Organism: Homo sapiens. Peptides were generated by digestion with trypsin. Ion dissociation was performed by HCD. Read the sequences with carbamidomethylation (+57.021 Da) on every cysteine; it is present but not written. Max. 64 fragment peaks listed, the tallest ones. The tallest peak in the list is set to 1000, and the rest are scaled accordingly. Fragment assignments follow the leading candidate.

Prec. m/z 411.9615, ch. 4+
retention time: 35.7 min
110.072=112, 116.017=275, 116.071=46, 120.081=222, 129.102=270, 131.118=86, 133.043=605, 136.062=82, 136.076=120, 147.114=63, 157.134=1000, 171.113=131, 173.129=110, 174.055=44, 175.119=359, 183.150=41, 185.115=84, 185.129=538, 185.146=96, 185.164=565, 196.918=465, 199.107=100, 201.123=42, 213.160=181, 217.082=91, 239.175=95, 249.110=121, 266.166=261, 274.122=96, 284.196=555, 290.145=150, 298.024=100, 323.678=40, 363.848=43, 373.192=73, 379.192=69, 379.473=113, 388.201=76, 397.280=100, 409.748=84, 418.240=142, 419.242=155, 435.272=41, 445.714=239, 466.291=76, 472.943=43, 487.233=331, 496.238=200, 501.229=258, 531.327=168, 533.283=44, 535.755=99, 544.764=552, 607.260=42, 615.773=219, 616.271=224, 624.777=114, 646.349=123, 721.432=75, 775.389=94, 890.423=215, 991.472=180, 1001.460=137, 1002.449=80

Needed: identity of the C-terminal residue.
Arginine, i.e. R.

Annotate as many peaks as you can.
mz,ion
175.119,y(1)
290.145,y(2)
418.240,y(3)
531.327,y(4)
266.166,y(4)++
646.349,y(5)
323.678,y(5)++
775.389,y(6)
388.201,y(6)++
890.423,y(7)
445.714,y(7)++
991.472,y(8)
496.238,y(8)++
544.764,y(9)++
624.777,y(10)++
185.129,b(2)
284.196,b(3)
397.280,b(4)
379.192,y(6)-H2O++
487.233,y(8)-H2O++
535.755,y(9)-H2O++
615.773,y(10)-H2O++
616.271,y(10)-NH3++
157.134,a(2)
171.113,PT-CO internal
185.164,IV-CO internal
199.107,PT internal
213.160,IV internal
217.082,TD internal
274.122,IC internal
373.192,VIC internal
133.043,imm(C(cam))

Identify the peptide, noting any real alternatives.
AIVICPTDEDLKDR (very high)

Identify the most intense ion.
The ion at m/z 157.134 is a(2), corresponding to the first 2 residues (AI), charge 1+, minus CO.

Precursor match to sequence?
m/z calculated: 411.9620. Resulting error: -1.2 ppm.

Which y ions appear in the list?
y1, y2, y3, y4, y5, y6, y7, y8, y9 and y10.

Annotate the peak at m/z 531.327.
Identity of m/z 531.327: y(4) - the last 4 residues (LKDR), charge 1+.